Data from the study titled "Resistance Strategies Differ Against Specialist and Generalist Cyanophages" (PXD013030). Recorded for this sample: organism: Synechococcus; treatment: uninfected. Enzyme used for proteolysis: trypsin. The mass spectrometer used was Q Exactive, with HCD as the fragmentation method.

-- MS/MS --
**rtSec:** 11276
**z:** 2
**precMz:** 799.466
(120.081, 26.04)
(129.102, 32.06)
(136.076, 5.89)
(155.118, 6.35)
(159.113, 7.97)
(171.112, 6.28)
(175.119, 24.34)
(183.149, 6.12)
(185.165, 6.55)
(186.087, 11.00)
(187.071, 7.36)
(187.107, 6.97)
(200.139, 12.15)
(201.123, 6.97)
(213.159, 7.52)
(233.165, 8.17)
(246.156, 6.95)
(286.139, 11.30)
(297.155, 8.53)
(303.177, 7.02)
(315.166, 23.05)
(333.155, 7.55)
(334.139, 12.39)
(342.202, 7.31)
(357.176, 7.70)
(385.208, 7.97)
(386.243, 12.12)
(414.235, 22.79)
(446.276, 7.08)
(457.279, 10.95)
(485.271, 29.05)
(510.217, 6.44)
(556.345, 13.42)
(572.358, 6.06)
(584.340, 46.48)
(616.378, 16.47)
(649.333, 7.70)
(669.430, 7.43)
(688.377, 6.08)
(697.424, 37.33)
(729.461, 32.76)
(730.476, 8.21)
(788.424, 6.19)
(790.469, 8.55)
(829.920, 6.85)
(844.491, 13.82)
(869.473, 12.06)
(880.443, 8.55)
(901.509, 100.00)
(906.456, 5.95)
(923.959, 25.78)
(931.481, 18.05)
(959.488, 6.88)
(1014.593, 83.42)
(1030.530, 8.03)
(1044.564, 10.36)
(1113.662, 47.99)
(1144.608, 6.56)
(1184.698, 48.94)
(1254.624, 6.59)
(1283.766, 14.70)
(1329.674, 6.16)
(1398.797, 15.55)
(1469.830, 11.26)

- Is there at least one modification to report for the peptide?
  No modifications to list.

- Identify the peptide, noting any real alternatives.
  {"KADVAVLGDLGLSLAR": "99%"}

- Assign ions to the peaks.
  {"175.12": "y1", "246.16": "y2", "446.28": "y4", "616.38": "y6", "729.46": "y7", "844.49": "y8", "901.51": "y9", "1014.59": "y10", "1113.66": "y11", "1184.70": "y12", "1283.77": "y13", "1398.80": "y14", "1469.83": "y15", "200.14": "b2", "315.17": "b3", "414.24": "b4", "485.27": "b5", "584.34": "b6", "697.42": "b7", "869.47": "b9", "297.16": "b3-H2O", "457.28": "a5", "556.35": "a6", "669.43": "a7", "790.47": "parent-H2O(2+)", "171.11": "internal-VA", "185.17": "internal-VL-CO", "187.07": "internal-AD", "201.12": "internal-LS", "213.16": "internal-VL", "286.14": "internal-ADV", "357.18": "internal-ADVA", "385.21": "internal-DVAV"}